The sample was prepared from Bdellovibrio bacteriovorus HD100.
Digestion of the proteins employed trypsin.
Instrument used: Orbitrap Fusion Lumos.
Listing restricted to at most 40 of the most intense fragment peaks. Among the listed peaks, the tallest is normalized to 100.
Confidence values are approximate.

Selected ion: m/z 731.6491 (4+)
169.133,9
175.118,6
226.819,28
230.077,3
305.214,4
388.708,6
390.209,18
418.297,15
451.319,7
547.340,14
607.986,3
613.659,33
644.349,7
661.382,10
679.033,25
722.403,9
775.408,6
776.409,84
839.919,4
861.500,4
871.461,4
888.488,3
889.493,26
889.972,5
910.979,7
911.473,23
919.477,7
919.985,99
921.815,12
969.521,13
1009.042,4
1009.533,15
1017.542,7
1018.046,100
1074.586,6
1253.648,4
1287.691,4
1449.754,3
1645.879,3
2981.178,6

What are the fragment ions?
175.118 y1, 390.209 y3, 871.461 y12^2, 919.985 y13^2, 613.659 y13^3, 969.521 y14^2, 1018.046 y15^2, 679.033 y15^3, 1074.586 y16^2, 1253.648 y19^2, 418.297 b1, 547.340 b2, 661.382 b3, 776.409 b4, 889.493 b5, 910.979 y13-H2O^2, 911.473 y13-NH3^2, 1009.042 y15-H2O^2, 1009.533 y15-NH3^2, 861.500 a5, 230.077 internal ND, 644.349 internal PGSVFR, 305.214 tag ion

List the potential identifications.
[TMTpro]-LENDIPVPGSVFREEK[TMTpro]DNTR, probability 99%

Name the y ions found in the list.
y1, y3, y12, y13, y14, y15, y16 and y19.

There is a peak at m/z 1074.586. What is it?
Assignment for m/z 1074.586: y16^2, i.e. the last 16 residues (IPVPGSVFREEKDNTR), charge 2+.